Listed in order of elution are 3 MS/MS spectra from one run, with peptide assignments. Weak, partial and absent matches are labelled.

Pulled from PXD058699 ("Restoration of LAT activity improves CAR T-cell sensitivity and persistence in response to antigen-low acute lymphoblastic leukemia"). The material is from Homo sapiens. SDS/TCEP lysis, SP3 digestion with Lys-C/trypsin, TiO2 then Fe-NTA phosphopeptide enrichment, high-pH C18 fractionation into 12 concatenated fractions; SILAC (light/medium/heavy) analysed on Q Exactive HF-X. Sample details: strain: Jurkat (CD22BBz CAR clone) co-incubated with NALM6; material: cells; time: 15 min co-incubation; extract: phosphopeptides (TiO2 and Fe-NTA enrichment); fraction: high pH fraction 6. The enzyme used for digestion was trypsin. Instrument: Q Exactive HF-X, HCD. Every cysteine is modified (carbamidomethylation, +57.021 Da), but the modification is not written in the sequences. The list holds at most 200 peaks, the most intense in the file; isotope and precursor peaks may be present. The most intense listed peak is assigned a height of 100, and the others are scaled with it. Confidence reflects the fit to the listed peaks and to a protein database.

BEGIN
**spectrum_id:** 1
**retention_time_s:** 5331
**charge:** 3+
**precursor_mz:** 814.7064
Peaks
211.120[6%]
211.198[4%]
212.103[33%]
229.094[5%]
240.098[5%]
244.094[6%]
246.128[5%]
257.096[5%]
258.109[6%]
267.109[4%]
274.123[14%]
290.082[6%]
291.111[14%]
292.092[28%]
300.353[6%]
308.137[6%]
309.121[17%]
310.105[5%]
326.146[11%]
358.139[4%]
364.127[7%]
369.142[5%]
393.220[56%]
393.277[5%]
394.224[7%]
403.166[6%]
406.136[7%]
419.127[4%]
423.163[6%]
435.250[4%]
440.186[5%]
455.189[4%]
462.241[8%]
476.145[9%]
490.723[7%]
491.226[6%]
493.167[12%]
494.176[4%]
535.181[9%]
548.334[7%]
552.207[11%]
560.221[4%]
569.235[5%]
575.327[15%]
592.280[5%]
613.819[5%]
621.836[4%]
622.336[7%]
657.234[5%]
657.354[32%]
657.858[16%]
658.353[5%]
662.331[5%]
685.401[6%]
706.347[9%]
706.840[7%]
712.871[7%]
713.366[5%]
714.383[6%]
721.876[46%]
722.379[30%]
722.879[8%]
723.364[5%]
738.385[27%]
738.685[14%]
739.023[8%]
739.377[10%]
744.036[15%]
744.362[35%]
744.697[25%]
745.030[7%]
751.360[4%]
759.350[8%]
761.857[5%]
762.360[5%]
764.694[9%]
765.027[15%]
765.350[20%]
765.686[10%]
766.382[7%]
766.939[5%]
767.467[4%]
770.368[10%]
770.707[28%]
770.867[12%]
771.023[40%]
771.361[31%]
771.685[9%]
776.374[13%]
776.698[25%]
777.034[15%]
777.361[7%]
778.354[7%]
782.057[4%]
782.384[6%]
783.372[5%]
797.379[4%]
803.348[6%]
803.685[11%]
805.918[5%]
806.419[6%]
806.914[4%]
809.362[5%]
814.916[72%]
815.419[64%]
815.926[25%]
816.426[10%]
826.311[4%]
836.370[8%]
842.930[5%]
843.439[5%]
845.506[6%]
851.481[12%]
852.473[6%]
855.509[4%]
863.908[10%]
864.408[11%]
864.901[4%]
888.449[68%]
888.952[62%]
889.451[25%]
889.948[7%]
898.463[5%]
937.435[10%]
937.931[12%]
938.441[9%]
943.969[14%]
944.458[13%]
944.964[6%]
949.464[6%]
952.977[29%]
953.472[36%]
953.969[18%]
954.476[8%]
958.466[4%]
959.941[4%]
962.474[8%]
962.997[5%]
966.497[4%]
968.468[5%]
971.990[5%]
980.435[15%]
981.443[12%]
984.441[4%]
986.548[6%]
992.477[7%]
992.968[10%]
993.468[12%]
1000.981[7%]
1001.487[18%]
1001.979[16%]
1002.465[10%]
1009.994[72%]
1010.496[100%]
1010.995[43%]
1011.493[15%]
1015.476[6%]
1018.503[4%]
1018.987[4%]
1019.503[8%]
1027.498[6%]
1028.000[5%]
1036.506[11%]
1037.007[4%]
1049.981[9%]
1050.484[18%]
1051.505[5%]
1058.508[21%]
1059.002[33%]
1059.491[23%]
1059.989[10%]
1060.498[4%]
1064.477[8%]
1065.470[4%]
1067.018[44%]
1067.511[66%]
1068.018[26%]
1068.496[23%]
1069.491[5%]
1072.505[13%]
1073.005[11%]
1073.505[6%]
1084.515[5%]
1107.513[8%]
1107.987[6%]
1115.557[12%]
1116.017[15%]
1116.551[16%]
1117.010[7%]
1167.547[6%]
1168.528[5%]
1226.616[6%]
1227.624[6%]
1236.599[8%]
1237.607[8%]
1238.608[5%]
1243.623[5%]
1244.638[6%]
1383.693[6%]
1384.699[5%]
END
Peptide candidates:
  NPNNEFWEANR[+6.0201]DIYLS[+79.9663]PDR[+6.0201], confident
Mods: a heavy SILAC label on R11, phosphorylation on S16 and a heavy SILAC label on R19
Formula: C91[13C]12H149N30O37P
Theoretical neutral mass: 2441.0840 Da
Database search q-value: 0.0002
Peak labels: y3 (393.220) | y4 (560.221) | y6 (836.370) | y7 (949.464) | y8 (1064.477) | y9 (1226.616) | y11++ (706.347) | y12++ (770.867) | y13++ (863.908) | y14++ (937.435) | y16++ (1059.002) | y17++ (1116.017) | b2 (212.103) | b3 (326.146) | b4 (440.186) | b5 (569.235) | y4-H3PO4 (462.241) | y5-H3PO4 (575.327) | y6-H3PO4 (738.385) | y7-H3PO4 (851.481) | y8-H3PO4 (966.497) | y10-H3PO4++ (621.836) | y11-H3PO4++ (657.354) | y12-H3PO4++ (721.876) | y12-H2O++ (761.857) | y14-H3PO4++ (888.449) | y15-H3PO4++ (952.977) | y15-H2O++ (992.968) | y16-H3PO4++ (1009.994) | y16-H2O++ (1049.981) | y16-NH3++ (1050.484) | y17-H3PO4++ (1067.018) | y17-NH3++ (1107.513) | y18-H3PO4++ (1115.557) | b3-H2O (308.137) | b3-NH3 (309.121) | b4-NH3 (423.163) | b5-NH3 (552.207) | precursor-H3PO4+++ (782.057) | int. NNE (358.139) | int. PNNE (455.189) | y3 iso1 (394.224) | y11-H3PO4++ iso1 (657.858) | y12-H3PO4++ iso1 (722.379) | y12-H3PO4++ iso2 (722.879) | y12-H2O++ iso1 (762.360) | y13++ iso1 (864.408) | y14-H3PO4++ iso1 (888.952) | y14-H3PO4++ iso2 (889.451) | y14-H3PO4++ iso3 (889.948) | y14++ iso1 (937.931) | y14++ iso2 (938.441) | y15-H3PO4++ iso1 (953.472) | y15-H3PO4++ iso2 (953.969) | y15-H3PO4++ iso3 (954.476) | y15-H2O++ iso1 (993.468) | y16-H3PO4++ iso1 (1010.496) | y16-H3PO4++ iso2 (1010.995) | y16-H3PO4++ iso3 (1011.493) | y17-H3PO4++ iso1 (1067.511) | y17-H3PO4++ iso2 (1068.018) | y9 iso1 (1227.624)

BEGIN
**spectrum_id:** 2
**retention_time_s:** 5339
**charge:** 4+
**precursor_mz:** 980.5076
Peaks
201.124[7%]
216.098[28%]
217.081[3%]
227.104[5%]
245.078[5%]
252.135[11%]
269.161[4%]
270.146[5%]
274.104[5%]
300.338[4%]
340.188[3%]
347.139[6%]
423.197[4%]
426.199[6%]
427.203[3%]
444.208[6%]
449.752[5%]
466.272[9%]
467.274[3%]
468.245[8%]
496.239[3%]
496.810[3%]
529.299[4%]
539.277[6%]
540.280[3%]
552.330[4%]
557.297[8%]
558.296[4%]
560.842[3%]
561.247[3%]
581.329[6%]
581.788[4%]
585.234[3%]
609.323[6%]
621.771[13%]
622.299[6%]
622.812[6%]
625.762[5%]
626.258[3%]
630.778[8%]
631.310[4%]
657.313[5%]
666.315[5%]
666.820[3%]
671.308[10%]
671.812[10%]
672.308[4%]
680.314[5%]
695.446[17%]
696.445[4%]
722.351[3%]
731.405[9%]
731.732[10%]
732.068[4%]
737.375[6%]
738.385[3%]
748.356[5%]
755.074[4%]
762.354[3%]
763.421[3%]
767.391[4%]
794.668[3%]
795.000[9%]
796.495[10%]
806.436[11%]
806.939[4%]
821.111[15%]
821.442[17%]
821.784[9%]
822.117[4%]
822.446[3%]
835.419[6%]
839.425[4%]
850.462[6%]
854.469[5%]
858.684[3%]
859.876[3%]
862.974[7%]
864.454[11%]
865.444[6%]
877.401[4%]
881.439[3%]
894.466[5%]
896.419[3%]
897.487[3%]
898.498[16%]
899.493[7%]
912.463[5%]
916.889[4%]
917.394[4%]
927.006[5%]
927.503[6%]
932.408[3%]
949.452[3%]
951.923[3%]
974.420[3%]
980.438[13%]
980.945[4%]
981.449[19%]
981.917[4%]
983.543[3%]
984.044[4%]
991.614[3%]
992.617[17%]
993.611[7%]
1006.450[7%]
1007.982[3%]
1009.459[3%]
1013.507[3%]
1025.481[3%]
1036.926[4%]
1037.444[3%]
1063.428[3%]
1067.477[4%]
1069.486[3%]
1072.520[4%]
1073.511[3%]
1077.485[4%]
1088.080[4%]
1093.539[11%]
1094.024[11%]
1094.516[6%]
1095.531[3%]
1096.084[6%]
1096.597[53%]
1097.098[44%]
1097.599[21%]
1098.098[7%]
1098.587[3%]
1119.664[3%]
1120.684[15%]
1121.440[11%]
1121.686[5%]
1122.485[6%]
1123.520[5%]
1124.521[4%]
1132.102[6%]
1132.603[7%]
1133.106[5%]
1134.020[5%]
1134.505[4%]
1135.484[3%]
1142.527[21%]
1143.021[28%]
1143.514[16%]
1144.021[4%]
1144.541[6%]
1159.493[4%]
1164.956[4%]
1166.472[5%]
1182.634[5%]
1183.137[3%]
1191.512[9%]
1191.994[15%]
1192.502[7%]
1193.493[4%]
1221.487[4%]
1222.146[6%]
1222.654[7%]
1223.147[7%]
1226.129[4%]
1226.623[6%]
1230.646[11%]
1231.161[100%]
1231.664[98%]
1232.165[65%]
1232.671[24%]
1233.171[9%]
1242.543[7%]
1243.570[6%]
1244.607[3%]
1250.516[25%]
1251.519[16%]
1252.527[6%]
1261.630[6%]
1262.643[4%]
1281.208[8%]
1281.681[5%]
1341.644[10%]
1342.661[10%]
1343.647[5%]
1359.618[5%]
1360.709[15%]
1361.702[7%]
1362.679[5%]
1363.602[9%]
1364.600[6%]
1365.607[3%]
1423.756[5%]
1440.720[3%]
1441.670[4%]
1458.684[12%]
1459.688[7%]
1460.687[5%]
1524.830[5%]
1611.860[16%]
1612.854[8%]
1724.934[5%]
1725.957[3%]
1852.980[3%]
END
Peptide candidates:
  TNMSSVK[+4.0251]T[+79.9663]PETVVPTAPELQISTSTDQPVTPK[+4.0251]PTSR[+6.0201], tentative
  TNMSS[+79.9663]VK[+4.0251]TPETVVPTAPELQISTSTDQPVTPK[+4.0251]PTSR[+6.0201], doubtful
  TNMS[+79.9663]SVK[+4.0251]TPETVVPTAPELQISTSTDQPVTPK[+4.0251]PTSR[+6.0201], doubtful
The site of the modification is ambiguous.
Peak labels (best match): y4 (466.272) | y6 (695.446) | y7 (796.495) | y9 (992.617) | y9++ (496.810) | y10 (1120.684) | y10++ (560.842) | y14 (1524.830) | y15 (1611.860) | y15++ (806.436) | y16 (1724.934) | y16++ (862.974) | y17 (1852.980) | y17++ (927.006) | y18++ (983.543) | y20++ (1096.597) | y20+++ (731.405) | y21++ (1132.102) | y21+++ (755.074) | y22++ (1182.634) | y23++ (1231.161) | y23+++ (821.111) | b2 (216.098) | b3 (347.139) | b10 (1159.493) | b11++ (630.778) | b12 (1359.618) | b12++ (680.314) | b13 (1458.684) | y10-NH3++ (552.330) | y16-NH3++ (854.469) | y20-NH3++ (1088.080) | y23-H2O++ (1222.146) | b8-H3PO4 (835.419) | b11-H2O (1242.543) | b11-H3PO4++ (581.788) | b11-H2O++ (621.771) | b12-H3PO4 (1261.630) | b12-H2O++ (671.308) | b13-H3PO4 (1360.709) | b13-NH3 (1441.670) | b19-NH3++ (1025.481) | int. TV (201.124) | int. TD (217.081) | int. PE (227.104) | int. PTA-H2O (252.135) | int. PTA (270.146) | int. PEL (340.188) | int. PELQ (468.245) | int. PTAPE (496.239) | int. PELQI (581.329) | int. PTAPEL (609.323) | y4 iso1 (467.274) | b12-H2O++ iso1 (671.812) | b12-H2O++ iso2 (672.308) | y6 iso1 (696.445) | y15++ iso1 (806.939) | y23+++ iso1 (821.442) | y23+++ iso2 (821.784) | y23+++ iso3 (822.117) | y17++ iso1 (927.503) | y18++ iso1 (984.044) | y20++ iso1 (1097.098) | y20++ iso2 (1097.599) | y20++ iso3 (1098.098) | y10 iso1 (1121.686) | y21++ iso1 (1132.603) | y21++ iso2 (1133.106) | y22++ iso1 (1183.137) | y23-H2O++ iso1 (1222.654) | y23-H2O++ iso2 (1223.147) | y23++ iso1 (1231.664) | y23++ iso2 (1232.165) | y23++ iso3 (1232.671) | b12-H3PO4 iso1 (1262.643) | b13-H3PO4 iso1 (1361.702) | b13 iso1 (1459.688) | b13 iso2 (1460.687) | y15 iso1 (1612.854)

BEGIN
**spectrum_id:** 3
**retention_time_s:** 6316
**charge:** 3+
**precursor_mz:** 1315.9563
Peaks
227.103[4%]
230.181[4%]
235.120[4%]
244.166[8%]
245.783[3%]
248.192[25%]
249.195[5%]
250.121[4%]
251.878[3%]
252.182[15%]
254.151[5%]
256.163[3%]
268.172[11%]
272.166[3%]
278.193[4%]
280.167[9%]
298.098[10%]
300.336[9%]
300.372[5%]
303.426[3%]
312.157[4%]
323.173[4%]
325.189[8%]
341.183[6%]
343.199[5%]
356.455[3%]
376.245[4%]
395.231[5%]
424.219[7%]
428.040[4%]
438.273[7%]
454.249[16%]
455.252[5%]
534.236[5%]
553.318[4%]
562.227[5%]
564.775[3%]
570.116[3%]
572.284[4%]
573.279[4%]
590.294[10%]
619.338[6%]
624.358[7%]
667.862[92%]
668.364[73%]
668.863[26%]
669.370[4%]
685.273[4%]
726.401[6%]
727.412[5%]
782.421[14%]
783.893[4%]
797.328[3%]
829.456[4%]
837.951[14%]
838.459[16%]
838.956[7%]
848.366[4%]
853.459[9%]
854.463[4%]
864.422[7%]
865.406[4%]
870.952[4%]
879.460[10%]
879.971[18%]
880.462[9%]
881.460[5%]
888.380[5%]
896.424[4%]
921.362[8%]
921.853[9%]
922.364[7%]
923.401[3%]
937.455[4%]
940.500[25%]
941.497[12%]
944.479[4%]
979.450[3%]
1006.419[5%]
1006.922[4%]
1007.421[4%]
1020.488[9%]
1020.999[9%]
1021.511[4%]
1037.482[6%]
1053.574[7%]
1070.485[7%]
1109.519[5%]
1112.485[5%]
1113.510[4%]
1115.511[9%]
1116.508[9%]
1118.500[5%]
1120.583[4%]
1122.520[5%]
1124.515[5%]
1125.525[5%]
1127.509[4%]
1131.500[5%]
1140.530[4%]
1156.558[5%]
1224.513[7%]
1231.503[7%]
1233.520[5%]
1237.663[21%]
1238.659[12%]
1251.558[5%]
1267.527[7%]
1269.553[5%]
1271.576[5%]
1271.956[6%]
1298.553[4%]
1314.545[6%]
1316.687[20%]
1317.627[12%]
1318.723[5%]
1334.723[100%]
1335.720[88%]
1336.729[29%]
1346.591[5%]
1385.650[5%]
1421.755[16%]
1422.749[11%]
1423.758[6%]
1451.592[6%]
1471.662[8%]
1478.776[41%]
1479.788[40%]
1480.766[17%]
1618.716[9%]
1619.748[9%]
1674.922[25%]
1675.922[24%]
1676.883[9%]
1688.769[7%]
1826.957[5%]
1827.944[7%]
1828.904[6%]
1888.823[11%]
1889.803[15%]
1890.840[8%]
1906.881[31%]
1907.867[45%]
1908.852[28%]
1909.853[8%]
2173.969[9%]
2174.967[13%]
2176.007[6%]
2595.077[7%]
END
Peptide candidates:
  ALASIYSPDHTNNSFSSNPST[+79.9663]PVGSPPSLSAGTAVWSR[+6.0201], tentative
  ALASIYSPDHTNNSFSSNPS[+79.9663]TPVGSPPSLSAGTAVWSR[+6.0201], doubtful
  ALASIYSPDHTNNSFS[+79.9663]SNPSTPVGSPPSLSAGTAVWSR[+6.0201], doubtful
  ALASIYSPDHTNNSFSS[+79.9663]NPSTPVGSPPSLSAGTAVWSR[+6.0201], doubtful
The site of the modification is ambiguous.
Peak labels (best match): y2 (268.172) | y3 (454.249) | y4 (553.318) | y5 (624.358) | y7 (782.421) | y8 (853.459) | y9 (940.500) | y10 (1053.574) | y12 (1237.663) | y13 (1334.723) | y13++ (667.862) | y14 (1421.755) | y15 (1478.776) | y17 (1674.922) | y17++ (837.951) | y20++ (1020.488) | b3 (256.163) | b4 (343.199) | b6 (619.338) | b11 (1156.558) | b14 (1471.662) | b18 (1906.881) | y18-H3PO4++ (879.460) | b4-H2O (325.189) | b5-H2O (438.273) | b16-NH3 (1688.769) | b17-NH3++ (888.380) | b18-H2O (1888.823) | b18-NH3 (1889.803) | b20-NH3++ (1037.482) | b21-H3PO4 (2173.969) | b25-NH3 (2595.077) | b26-NH3++ (1346.591) | int. PVG (254.151) | int. PVGS (341.183) | int. PPSL (395.231) | int. PST[+79.9663]PV (562.227) | y3 iso1 (455.252) | y13++ iso1 (668.364) | y13++ iso2 (668.863) | y13++ iso3 (669.370) | y17++ iso1 (838.459) | y17++ iso2 (838.956) | y8 iso1 (854.463) | y9 iso1 (941.497) | y12 iso1 (1238.659) | y13 iso1 (1335.720) | y13 iso2 (1336.729) | y14 iso1 (1422.749) | y14 iso2 (1423.758) | y15 iso1 (1479.788) | y17 iso1 (1675.922) | b21-H3PO4 iso1 (2174.967)